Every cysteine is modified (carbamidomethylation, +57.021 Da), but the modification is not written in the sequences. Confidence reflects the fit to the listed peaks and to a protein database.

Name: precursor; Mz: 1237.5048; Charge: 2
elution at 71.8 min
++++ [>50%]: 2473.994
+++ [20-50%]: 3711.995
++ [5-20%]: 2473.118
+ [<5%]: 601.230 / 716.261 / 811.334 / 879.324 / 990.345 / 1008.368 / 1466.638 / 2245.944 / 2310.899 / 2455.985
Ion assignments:
ion	m/z
b5	601.230
b6	716.261
y6	811.334
b7	879.324
b8-H2O	990.345
b8	1008.368
y12	1466.638
parent	2473.994
Peptide candidates:
1) NDGQWDYEPVCADITCDYPR, probability 90%
Mods: only the fixed ones | Monoisotopic mass: 2472.9951 Da | Explained intensity: 67% | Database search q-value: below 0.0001 | Observed mass: 2472.995 Da

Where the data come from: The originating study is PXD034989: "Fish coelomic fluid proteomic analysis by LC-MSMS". The study characterises the proteome of rainbow trout coelomic fluid and looks for proteins that explain why salmonid eggs stay viable after ovulation. Coelomic fluid from three salmonid species was compared with ovarian fluid from non-salmonid fishes. Rainbow trout coelomic fluid was also fractionated by gel filtration and anion exchange, and the fractions that preserved egg viability were analysed. For digestion, trypsin was used. Spectra from timsTOF Pro.